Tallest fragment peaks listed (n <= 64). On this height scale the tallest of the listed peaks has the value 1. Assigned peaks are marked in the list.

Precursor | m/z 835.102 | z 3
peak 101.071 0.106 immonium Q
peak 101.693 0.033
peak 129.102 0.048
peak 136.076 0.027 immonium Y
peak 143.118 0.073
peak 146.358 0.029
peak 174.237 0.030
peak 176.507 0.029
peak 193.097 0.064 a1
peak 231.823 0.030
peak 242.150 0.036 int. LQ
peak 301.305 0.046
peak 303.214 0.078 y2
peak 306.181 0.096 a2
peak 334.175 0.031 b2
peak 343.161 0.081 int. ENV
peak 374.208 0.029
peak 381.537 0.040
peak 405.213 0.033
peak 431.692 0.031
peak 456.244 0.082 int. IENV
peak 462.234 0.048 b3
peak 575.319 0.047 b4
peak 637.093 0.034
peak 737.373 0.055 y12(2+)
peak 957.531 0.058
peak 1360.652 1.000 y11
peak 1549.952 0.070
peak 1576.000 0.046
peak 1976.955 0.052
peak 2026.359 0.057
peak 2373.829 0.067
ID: (cam)-YLQLIENVIPSNEELIC(cam)DKR
Certainty: 40%
Could also be: none in contention

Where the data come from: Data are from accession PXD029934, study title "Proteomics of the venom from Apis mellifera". Sample organism: Apis mellifera. Experimental condition: material: crude venom. Digestion of the proteins employed trypsin. These spectra were measured on Q Exactive HF-X.